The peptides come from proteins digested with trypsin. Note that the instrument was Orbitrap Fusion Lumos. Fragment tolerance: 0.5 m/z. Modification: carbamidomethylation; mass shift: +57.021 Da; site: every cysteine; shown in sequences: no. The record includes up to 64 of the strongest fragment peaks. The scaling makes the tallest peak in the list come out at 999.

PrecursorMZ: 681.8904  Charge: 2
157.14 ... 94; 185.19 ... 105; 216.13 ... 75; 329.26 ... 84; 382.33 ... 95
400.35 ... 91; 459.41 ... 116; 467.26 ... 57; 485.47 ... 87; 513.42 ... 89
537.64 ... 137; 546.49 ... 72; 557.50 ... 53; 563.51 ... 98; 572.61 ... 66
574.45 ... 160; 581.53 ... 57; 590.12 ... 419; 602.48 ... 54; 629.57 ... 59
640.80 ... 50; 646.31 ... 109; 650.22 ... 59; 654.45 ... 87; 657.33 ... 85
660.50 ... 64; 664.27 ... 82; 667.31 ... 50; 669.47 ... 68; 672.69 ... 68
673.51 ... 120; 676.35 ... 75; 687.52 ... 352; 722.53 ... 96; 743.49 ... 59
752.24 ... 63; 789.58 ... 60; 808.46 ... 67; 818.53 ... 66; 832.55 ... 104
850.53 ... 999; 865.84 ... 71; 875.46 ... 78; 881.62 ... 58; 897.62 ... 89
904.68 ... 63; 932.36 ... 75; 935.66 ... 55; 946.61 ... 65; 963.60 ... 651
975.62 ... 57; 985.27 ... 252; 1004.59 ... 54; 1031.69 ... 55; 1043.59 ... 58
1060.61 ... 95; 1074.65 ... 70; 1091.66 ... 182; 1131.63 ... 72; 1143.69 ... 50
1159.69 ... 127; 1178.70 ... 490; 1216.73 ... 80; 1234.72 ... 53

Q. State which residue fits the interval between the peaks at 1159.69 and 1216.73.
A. The gap equals 57.04 and corresponds to glycine (G), which has a residue mass of 57.02.

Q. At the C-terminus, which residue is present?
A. Lysine, written K.

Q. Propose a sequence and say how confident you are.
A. ALSQLYLDRVGK
Match probability: 99%

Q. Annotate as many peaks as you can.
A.
ion	m/z
y4	459.41
y5	574.45
y6	687.52
y7	850.53
y8	963.60
y9	1091.66
y9(2+)	546.49
y10	1178.70
y10(2+)	590.12
y11(2+)	646.31
b2	185.19
b4	400.35
b5	513.42
b6	676.35
b7	789.58
b9	1060.61
b10	1159.69
b11	1216.73
y6-18	669.47
y7-18	832.55
y8-17	946.61
y9-17	1074.65
b4-18	382.33
b9-17	1043.59
a2	157.14
a5	485.47

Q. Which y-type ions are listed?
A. y4, y5, y6, y7, y8, y9, y10 and y11.

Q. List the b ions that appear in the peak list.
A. b2, b4, b5, b6, b7, b9, b10 and b11.

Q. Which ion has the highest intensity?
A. Ion: y7. m/z: 850.53. Corresponds to the last 7 residues (YLDRVGK), charge 1+.